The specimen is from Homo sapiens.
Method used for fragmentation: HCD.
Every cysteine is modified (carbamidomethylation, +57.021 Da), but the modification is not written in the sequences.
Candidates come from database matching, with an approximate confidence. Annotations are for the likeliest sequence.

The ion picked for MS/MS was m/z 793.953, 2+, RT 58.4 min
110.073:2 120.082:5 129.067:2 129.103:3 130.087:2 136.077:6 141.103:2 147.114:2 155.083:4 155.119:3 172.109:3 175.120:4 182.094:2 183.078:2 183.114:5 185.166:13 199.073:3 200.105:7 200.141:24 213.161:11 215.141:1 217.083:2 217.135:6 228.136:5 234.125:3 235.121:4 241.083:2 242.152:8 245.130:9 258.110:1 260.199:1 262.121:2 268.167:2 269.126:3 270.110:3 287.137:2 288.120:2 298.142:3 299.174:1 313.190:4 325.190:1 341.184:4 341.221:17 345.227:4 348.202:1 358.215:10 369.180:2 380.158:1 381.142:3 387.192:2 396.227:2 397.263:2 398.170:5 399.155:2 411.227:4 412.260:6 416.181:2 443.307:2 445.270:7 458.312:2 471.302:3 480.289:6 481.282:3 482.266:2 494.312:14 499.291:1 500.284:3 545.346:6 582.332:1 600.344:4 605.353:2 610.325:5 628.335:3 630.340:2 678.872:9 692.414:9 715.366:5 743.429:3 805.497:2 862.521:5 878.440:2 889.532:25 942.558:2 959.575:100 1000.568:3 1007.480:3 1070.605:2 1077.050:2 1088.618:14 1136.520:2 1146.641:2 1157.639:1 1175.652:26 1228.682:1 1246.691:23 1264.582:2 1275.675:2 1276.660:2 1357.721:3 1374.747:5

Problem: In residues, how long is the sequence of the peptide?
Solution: It has 15 residues.

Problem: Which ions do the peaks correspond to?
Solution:
959.575 → y9
1175.652 → y11
1246.691 → y12
341.221 → b3
1088.618 → y10
185.166 → a2
213.161 → b2
678.872 → y13-18^2
692.414 → y6
242.152 → LQ internal
200.105 → QA internal
545.346 → y5
480.289 → y9^2
412.260 → b4
862.521 → y8
610.325 → b6-18
1374.747 → y13
120.082 → immonium F
345.227 → y3
175.120 → y1
313.190 → LQA internal
600.344 → a6
155.083 → PG internal
172.109 → QA-28 internal
270.110 → ASE-18 internal
269.126 → QAS-18 internal
199.073 → SE-18 internal
1357.721 → y13-17
481.282 → b5-18
628.335 → b6
482.266 → b5-17
416.181 → QASE internal
805.497 → y7
458.312 → y4
268.167 → PGL internal
217.083 → SE internal
1070.605 → y10-18
288.120 → ASE internal
287.137 → QAS internal
1228.682 → y12-18
1157.639 → y11-18
499.291 → b5

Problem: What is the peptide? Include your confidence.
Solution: VLQASEPGLFSLGLR, 0.99

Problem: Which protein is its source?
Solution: Protocadherin gamma-B1 (PCDHGB1, Q9Y5G3), residues 604 to 618; it is shared, with other genes numbering 4.